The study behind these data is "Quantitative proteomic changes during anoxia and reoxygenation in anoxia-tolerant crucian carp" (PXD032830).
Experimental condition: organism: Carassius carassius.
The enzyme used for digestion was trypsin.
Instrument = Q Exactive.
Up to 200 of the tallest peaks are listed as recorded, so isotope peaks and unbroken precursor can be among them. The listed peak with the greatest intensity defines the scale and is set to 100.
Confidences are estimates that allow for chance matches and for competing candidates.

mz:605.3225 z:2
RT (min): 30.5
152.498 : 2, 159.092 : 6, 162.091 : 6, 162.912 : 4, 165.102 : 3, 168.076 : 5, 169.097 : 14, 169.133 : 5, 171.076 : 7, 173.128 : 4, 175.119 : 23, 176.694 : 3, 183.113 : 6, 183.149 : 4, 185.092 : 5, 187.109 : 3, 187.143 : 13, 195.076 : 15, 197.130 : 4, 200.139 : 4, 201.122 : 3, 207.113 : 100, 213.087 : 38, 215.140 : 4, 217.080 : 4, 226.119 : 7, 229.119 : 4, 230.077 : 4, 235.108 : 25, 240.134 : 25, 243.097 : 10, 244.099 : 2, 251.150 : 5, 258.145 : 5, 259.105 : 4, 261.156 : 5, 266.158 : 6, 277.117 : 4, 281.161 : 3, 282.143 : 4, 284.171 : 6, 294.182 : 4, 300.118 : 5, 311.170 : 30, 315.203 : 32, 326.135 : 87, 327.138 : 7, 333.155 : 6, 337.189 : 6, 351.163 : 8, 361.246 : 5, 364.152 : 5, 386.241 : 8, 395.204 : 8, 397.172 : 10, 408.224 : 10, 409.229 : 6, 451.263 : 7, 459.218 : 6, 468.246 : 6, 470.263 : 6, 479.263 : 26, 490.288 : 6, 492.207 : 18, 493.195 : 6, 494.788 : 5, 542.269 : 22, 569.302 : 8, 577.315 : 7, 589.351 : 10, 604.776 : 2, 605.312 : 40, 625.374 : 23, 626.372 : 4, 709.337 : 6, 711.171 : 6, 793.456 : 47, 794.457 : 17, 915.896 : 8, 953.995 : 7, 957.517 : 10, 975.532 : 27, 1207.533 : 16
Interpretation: SFEEKVETLK
Est. probability: 0.95
Mods: none | Elemental formula: C54H88N12O19 | Backbone bonds with an ion: 6 of 9 | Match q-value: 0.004 | Precursor neutral mass: 1208.630 Da | Residues the ladder does not order: S1-F2, T8-K10
Labelled peaks:
  207.113 a2
  235.108 b2
  361.246 y3
  364.152 b3
  479.263 y8-H2O++
  490.288 y4
  493.195 b4
  589.351 y5
  957.517 y8-H2O
  975.532 y8